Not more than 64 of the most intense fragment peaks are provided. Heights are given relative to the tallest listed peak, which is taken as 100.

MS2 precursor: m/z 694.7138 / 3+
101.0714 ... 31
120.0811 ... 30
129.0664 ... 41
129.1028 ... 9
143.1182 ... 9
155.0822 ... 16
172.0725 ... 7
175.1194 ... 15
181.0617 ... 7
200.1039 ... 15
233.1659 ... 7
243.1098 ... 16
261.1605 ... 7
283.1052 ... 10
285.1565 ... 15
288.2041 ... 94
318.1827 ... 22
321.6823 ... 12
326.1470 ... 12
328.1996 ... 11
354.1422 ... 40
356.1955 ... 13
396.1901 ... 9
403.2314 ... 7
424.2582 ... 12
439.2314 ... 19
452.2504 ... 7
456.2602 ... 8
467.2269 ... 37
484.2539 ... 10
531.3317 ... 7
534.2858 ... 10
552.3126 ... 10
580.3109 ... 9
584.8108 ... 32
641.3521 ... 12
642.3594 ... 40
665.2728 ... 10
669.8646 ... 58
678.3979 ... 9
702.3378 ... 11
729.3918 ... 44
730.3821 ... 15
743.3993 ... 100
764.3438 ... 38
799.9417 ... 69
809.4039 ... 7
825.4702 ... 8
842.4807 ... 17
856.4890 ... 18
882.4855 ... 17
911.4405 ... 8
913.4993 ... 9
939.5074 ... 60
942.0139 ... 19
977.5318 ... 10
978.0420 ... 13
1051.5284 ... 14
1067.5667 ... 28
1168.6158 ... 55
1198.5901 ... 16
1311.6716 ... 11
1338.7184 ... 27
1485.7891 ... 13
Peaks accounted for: a2 101.0714, immonium F 120.0811, b2 129.0664, int GN 172.0725, y1 175.1194, b3 200.1039, int LF-CO 233.1659, int AGN 243.1098, int LF 261.1605, int GNL 285.1565, y2 288.2041, int LFG 318.1827, b5-NH3 354.1422, int AGNL 356.1955, y3 403.2314, a6 456.2602, b6-NH3 467.2269, b6 484.2539, y4 531.3317, y9(2+) 534.2858, b7-NH3 580.3109, y10(2+) 584.8108, y11(2+) 641.3521, y12(2+) 669.8646, y5 678.3979, y13(2+) 743.3993, y14(2+) 799.9417, y6 825.4702, y15(2+) 856.4890, y7 882.4855, y16(2+) 913.4993, y8 939.5074, y17(2+) 942.0139, y18(2+) 977.5318, y18(2+) isotope 978.0420, y9 1067.5667, y10 1168.6158, y12 1338.7184, y13 1485.7891
Matches:
- GAAGNLLFGITQGGFFKDLR, 99%
Calculated monoisotopic mass: 2081.1058 Da; Backbone bonds with an ion: 18 of 19
Likely also present: MDRFDVPKEIGDITFGLLSPEQIR [z=4] - y5 642.3594, b5 665.2728, y6 729.3918, b6 764.3438, y7 842.4807

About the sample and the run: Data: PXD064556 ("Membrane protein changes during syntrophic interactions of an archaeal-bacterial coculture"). The study's record names Nitratidesulfovibrio vulgaris str. Hildenborough and Methanococcus maripaludis S2. Sample details: material: whole cells; medium: CCMA medium, anaerobic, 37 °C; time: stationary phase. The peptides result from digestion with trypsin. Tandem mass spectra were obtained on Orbitrap Exploris 480 by means of HCD fragmentation.